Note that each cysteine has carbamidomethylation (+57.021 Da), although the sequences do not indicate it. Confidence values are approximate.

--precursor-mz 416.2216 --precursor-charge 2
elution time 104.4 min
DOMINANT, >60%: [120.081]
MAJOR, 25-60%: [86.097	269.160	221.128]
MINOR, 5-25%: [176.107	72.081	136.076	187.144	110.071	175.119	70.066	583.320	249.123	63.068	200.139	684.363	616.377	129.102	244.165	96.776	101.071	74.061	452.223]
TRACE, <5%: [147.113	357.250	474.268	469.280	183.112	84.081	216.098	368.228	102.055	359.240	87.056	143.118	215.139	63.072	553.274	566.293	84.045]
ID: FTNTVHI (prob. 98%)
Mods: none
Share of listed intensity explained: 62%
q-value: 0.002
Specificity: one end was not made by the enzyme
Stretches of unproven order: H6-I7
Ions assigned:
mz,ion
72.081,imm(V)
74.061,imm(T)
86.097,imm(L/I)
87.056,imm(N)
110.071,imm(H)
120.081,imm(F)
216.098,internal TN
221.128,a2
249.123,b2
269.160,y2
368.228,y3
452.223,internal NTVH
469.280,y4
566.293,y5-17
583.320,y5
684.363,y6

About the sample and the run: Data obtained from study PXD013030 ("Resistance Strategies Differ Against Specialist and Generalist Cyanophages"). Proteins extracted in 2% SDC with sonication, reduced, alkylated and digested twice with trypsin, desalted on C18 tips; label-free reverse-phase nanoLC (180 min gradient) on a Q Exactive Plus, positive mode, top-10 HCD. Sample details: organism: Synechococcus; treatment: cyanophage infection. The peptides come from proteins digested with trypsin. These are HCD spectra.